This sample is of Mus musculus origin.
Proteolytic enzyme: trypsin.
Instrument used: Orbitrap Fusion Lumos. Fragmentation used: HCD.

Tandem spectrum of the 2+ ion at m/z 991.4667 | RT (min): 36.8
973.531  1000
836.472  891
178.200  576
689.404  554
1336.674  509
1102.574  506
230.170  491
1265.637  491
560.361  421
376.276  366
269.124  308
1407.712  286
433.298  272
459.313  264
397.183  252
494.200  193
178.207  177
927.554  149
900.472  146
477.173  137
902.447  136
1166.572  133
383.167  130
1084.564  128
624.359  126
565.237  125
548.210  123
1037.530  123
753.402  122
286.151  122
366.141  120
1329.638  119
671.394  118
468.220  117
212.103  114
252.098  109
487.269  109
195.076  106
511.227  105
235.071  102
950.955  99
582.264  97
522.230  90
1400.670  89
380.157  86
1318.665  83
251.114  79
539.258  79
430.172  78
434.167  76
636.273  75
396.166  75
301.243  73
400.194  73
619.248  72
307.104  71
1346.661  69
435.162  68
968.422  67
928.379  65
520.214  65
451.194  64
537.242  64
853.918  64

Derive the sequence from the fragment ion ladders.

Precursor m/z 991.4667 at 2+ works out to 1980.919 Da neutral mass.

From a start of water plus a proton (19.018), the y ions read from the C-terminal end:
y1 376.276: +357.258 = K(+229.16)
y3 624.359: +248.083 = possibly M(+15.99) + T
y4 753.402: +129.043 = E
y5 900.472: +147.070 = F
y6 1037.530: +137.058 = H
y7 1166.572: +129.042 = E
y8 1329.638: +163.066 = Y
y9 1400.670: +71.032 = A
Interval from the last y ion to the full peptide (MH+): 581.26 = an open gap

b series, read from the N-terminus, starting from a proton (1.007):
b2 212.103: +211.096 = possibly N + P
b3 269.124: +57.021 = G
b4 383.167: +114.043 = N
b5 511.227: +128.060 = Q
b6 582.264: +71.037 = A

What the steps support is [211.096]GNQAAYEHFE[248.083]K[TMT6plex]; they leave the rest open.

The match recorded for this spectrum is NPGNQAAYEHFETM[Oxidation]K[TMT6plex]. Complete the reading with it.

211.096 Da is NP, whose residues add up to 211.096.
248.083 Da is TM[Oxidation], whose residues add up to 248.083.
The peptide's calculated mass is 1980.920 Da.

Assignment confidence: confident, 99%
Assignments: y6-CH4SO at 973.531, y5-CH4SO at 836.472, y4-CH4SO at 689.404, y9-CH4SO at 1336.674, y7-CH4SO at 1102.574, tag ion at 230.170, y8-CH4SO at 1265.637, y3-CH4SO at 560.361, y1 at 376.276, b3 at 269.124, y10-CH4SO at 1407.712, y2-CH4SO at 459.313, int(PGNQ) at 397.183, b5-NH3 at 494.200, y5 at 900.472, y7 at 1166.572, b4 at 383.167, y3 at 624.359, b6-NH3 at 565.237, y6 at 1037.530, y4 at 753.402, b4-NH3 at 366.141, y8 at 1329.638, int(PGNQA) at 468.220, b2 at 212.103, b3-NH3 at 252.098, b2-NH3 at 195.076, b5 at 511.227, b6 at 582.264, y9 at 1400.670, b3-H2O at 251.114, int(PGNQAA) at 539.258, int(YEH) at 430.172, b7-NH3 at 636.273, b9-NH3 at 928.379